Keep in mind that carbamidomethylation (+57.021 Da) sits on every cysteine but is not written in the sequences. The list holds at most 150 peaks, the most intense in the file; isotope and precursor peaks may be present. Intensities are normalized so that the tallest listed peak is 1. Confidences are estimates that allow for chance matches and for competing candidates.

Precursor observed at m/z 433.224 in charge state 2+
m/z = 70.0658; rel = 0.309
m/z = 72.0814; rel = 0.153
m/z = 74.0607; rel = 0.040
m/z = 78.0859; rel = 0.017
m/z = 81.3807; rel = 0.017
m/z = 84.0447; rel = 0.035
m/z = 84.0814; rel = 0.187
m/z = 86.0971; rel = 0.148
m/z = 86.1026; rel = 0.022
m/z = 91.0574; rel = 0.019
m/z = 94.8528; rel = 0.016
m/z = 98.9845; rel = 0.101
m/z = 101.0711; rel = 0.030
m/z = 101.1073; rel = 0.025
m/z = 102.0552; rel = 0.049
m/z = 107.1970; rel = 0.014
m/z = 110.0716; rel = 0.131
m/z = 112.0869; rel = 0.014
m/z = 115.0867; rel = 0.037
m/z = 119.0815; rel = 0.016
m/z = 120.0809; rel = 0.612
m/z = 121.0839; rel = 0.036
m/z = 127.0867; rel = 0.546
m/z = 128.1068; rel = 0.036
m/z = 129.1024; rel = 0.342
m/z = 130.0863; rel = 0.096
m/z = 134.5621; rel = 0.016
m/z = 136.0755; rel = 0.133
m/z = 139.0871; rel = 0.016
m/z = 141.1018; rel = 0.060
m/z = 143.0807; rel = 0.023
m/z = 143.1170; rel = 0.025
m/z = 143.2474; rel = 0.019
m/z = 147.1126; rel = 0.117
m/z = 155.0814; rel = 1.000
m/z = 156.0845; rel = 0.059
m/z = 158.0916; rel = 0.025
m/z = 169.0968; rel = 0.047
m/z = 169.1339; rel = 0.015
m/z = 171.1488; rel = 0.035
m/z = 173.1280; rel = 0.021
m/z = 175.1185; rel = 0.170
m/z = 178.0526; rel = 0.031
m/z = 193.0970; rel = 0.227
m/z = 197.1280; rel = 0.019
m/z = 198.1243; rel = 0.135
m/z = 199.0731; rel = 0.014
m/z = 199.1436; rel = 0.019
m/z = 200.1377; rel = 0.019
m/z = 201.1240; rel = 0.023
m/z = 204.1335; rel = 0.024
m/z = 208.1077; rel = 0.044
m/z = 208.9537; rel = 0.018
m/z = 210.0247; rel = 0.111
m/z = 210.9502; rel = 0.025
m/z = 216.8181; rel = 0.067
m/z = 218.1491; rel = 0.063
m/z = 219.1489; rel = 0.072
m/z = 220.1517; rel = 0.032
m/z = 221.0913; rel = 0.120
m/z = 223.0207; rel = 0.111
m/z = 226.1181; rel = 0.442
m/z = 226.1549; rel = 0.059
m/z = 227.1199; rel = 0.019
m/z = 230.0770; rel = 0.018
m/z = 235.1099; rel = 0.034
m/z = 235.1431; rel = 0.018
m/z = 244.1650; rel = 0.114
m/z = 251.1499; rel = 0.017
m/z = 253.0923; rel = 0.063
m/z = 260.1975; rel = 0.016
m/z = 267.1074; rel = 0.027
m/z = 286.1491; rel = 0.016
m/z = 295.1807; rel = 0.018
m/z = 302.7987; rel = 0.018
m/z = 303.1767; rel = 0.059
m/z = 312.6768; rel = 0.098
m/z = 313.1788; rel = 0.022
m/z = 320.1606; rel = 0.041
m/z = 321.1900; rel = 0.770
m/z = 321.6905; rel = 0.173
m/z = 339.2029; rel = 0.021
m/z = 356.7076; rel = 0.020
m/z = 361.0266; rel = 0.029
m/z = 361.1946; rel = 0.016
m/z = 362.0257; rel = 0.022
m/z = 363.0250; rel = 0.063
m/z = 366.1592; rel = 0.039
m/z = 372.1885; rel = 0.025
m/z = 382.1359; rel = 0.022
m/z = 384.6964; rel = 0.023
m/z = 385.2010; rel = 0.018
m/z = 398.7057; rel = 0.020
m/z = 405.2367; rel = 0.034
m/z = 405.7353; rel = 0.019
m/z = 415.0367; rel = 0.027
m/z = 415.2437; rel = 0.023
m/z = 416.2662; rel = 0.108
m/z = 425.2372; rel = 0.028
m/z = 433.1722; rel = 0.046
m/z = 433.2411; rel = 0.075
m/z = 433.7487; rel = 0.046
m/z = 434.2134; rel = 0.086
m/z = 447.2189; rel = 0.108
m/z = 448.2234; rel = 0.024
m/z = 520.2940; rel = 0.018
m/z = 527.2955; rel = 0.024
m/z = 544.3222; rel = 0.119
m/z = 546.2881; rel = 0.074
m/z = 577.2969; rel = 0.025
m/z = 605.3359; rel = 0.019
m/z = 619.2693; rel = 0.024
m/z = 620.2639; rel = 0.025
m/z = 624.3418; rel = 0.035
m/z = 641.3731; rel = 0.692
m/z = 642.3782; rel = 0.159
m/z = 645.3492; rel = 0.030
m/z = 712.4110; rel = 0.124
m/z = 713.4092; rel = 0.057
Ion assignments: 147.1126 (y1 +K); 218.1491 (y2 +A); 447.2189 (y5 +GGD); 546.2881 (y6 +V); 645.3492 (y7 +V); 221.0913 (b2 +GY); 320.1606 (b3 +V); 129.1024 (y1-H2O); 130.0863 (y1-NH3); 200.1377 (y2-H2O); 201.1240 (y2-NH3); 372.1885 (y4-H2O); 193.0970 (a2); 72.0814 (imm(V)); 84.0814 (imm(K-NH3)); 101.1073 (imm(K)); 136.0755 (imm(Y)); 448.2234 (y5 iso1)
First choice: GYVVGGDAK
Chance of being right: 0.90
Chemical formula: C38H60N10O13; Backbone bonds with an ion: 5 of 8; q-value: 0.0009; Protein match: Pentraxin family member (Mptx2, D3YYJ7); Location: 141-149; Observed mass: 864.433 Da; Residues whose order the peaks leave open: G1-Y2, G5-D7

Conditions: Derived from Mus musculus. Recorded for this sample: strain: C57BL/6; material: jejunum enterocytes. Enzymatic digestion was performed using trypsin. Fragmentation type: HCD.